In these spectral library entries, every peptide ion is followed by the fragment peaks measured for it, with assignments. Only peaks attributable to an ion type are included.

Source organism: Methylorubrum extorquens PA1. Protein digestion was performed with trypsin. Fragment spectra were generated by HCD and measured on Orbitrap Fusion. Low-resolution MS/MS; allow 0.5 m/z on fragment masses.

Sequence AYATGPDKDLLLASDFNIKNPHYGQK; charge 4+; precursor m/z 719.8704
136.1	2590 = Y immonium
207.2	4995 = a2
235.0	4257 = b2
332.1	828 = y3
495.4	1581 = y4
496.4	503 = y4 isotope
516.6	1612 = y13³⁺ or b10²⁺
573.4	713 = b11²⁺
578.3	2333 = y15³⁺
630.2	992 = b12²⁺
632.4	494 = y5
673.6	3645 = y11²⁺
729.5	3606 = y6
774.6	6830 = y13²⁺
801.0	1975 = y14-H2O²⁺
805.2	1606 = y21³⁺
810.2	9999 = y14²⁺
824.4	2790 = y22³⁺
843.5	824 = y7
844.5	523 = y7 isotope
858.1	4602 = y23³⁺
866.7	8964 = y15²⁺
881.8	4616 = y24³⁺
919.4	1048 = b9
920.3	600 = b9 isotope
923.2	1990 = y16²⁺
971.6	1390 = y8
1032.6	1754 = b10
1145.7	1048 = b11
1146.7	761 = b11 isotope
ID confidence: 0.99

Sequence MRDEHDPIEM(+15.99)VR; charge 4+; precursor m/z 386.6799
158.1	662 = y1-NH3
175.1	2812 = y1
257.1	6254 = y2-NH3
274.2	1987 = y2
392.8	9999 = b6²⁺
403.1	1935 = b3
421.3	2027 = y3
441.3	3737 = b7²⁺
532.3	1052 = b4 or y4-H2O
550.2	499 = y4
669.4	688 = b5
784.3	2597 = b6
ID confidence: 0.99

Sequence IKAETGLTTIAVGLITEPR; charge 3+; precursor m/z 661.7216
157.2	1570 = b3²⁺ or y1-H2O
175.2	828 = y1
272.2	2312 = y2
458.2	807 = b9²⁺
502.1	3005 = y4
615.4	2812 = y5
616.3	1005 = y5 isotope
655.9	9999 = p-H2O³⁺
728.6	1319 = y6
785.6	1854 = y7
884.6	1120 = y8
1028.6	898 = b10
ID confidence: 0.99

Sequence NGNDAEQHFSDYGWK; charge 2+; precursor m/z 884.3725
129.2	2980 = y1-H2O
159.0	3722 = W immonium
172.2	2074 = b2
333.2	5709 = y2
390.2	5971 = y3
553.3	9999 = y4
554.4	2669 = y4 isotope
601.1	5736 = b6
729.5	4456 = b7
741.8	2931 = y12²⁺
827.8	4363 = y14²⁺
866.1	8658 = b8
902.4	8226 = y7
903.5	2621 = y7 isotope
1039.6	8766 = y8
1215.6	4267 = b11
1296.5	5817 = y10
ID confidence: 0.99

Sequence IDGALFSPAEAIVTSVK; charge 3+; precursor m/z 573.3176
120.2	2074 = F immonium
130.1	1004 = y1-NH3
147.1	1673 = y1
246.2	1198 = y2
286.2	968 = b3
316.3	956 = y3-NH3
333.3	2343 = y3
357.2	4208 = b4
401.3	1150 = b8²⁺
434.2	4689 = y4
507.9	8897 = y10²⁺
533.3	9999 = y5
551.4	2561 = y11²⁺
617.5	976 = b6
646.5	7538 = y6
647.4	2168 = y6 isotope
704.4	1347 = b7
717.6	7838 = y7
718.5	1679 = y7 isotope
846.7	6693 = y8
847.6	1286 = y8 isotope
872.5	1675 = b9
917.6	2892 = y9
1014.7	2710 = y10
1015.7	1081 = y10 isotope
ID confidence: 0.99